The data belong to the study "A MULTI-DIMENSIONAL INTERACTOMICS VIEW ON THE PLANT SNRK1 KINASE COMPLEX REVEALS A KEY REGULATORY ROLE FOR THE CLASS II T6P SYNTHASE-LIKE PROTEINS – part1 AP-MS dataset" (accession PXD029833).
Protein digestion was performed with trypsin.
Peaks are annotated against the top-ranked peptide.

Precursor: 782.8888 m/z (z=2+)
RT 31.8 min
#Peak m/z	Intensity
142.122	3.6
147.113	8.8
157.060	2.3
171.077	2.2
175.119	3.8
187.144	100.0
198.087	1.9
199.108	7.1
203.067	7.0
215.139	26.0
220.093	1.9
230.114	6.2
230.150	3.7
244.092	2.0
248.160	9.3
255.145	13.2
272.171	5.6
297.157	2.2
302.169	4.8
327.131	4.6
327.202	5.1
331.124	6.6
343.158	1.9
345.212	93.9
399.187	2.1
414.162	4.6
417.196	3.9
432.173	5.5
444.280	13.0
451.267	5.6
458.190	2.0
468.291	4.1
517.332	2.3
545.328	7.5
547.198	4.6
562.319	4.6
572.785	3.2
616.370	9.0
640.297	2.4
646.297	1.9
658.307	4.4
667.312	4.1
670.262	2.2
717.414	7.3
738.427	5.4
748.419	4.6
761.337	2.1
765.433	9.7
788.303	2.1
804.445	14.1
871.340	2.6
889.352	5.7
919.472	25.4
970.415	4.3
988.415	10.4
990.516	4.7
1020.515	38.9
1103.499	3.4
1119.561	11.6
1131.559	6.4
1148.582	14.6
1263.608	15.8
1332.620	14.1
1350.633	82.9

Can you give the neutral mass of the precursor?
With 1.00728 as the proton mass, (m/z − 1.00728) × 2 = 1563.763 Da.

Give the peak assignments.
y1 +K = 147.113 | y2 +T = 248.160 | y3 +P = 345.212 | y4 +V = 444.280 | y5 +T = 545.328 | y6 +A = 616.370 | y7 +T = 717.414 | y8 +S = 804.445 | y9 +D = 919.472 | y10 +T = 1020.515 | y11 +Q = 1148.582 | y12 +D = 1263.608 | y13 +S = 1350.633 | b2 +TI = 215.139 | b3 +S = 302.169 | b4 +D = 417.196 | b6 +QT = 646.297 | b7 +D = 761.337 | y2-H2O = 230.150 | y3-H2O = 327.202 | y11-NH3 = 1131.559 | y13-H2O = 1332.620 | y13-NH3++ = 667.312 | b4-H2O = 399.187 | a2 = 187.144 | internal PT = 199.108 | internal SD = 203.067 | internal QT = 230.114 | internal DQ = 244.092 | internal SDQ = 331.124 | internal SDQT = 432.173

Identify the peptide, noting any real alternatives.
1) TISDQTDSTATVPTK, probability 99%

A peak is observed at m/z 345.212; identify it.
That's y3 at m/z 345.212, in other words the last 3 residues (PTK), charge 1+.

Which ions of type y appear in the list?
y1, y2, y3, y4, y5, y6, y7, y8, y9, y10, y11, y12 and y13.

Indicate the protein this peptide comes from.
Alpha,alpha-trehalose-phosphate synthase [UDP-forming] 5 (TPS5, O23617), residues 845 to 859; number of other genes with the same peptide: 1.

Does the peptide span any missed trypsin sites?
It has none.